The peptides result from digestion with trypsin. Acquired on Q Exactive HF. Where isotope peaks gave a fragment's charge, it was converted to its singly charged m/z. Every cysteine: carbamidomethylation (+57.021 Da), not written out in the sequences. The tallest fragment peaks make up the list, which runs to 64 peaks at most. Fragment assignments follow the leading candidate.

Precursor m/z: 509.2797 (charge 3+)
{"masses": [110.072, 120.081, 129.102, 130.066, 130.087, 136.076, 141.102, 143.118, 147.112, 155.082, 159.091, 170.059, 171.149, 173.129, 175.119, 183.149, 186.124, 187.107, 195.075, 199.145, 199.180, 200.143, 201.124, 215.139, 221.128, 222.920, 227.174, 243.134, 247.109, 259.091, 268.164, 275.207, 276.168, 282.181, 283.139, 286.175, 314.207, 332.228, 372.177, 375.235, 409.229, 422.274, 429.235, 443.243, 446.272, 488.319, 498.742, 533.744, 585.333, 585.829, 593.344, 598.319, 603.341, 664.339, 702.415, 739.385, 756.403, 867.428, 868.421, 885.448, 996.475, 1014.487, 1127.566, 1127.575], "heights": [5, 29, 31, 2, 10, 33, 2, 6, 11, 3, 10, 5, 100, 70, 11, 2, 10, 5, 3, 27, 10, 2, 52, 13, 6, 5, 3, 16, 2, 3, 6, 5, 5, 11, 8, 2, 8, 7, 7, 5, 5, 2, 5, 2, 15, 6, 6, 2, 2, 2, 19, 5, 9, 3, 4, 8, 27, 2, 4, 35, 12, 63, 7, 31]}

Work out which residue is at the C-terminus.
Lysine [K].

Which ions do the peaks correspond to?
147.112 (y1 +K), 275.207 (y2 +K), 332.228 (y3 +G), 446.272 (y4 +N), 593.344 (y5 +F), 756.403 (y6 +Y), 885.448 (y7 +E), 1014.487 (y8 +E), 1127.575 (y9 +I), 199.145 (b2 +VV), 286.175 (b3 +S), 129.102 (y1-H2O), 130.087 (y1-NH3), 867.428 (y7-H2O), 868.421 (y7-NH3), 996.475 (y8-H2O), 498.742 (y8-H2O²⁺), 268.164 (b3-H2O), 171.149 (a2), 173.129 (int SL-CO), 186.124 (int GK), 187.107 (int VS), 199.180 (int LI-CO), 201.124 (int SL), 215.139 (int IE-CO), 227.174 (int LI), 243.134 (int IE), 259.091 (int EE), 314.207 (int SLI), 372.177 (int IEE), 120.081 (imm. F), 136.076 (imm. Y)

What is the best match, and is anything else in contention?
VVSLIEEYFNGKK
Conf.: confident, 99%

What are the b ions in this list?
b2 and b3.

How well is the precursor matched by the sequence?
From the calculated m/z, 509.2802, an error of -1.0 ppm follows.

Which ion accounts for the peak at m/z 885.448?
The m/z 885.448 peak is y7, meaning the last 7 residues (EYFNGKK), charge 1+.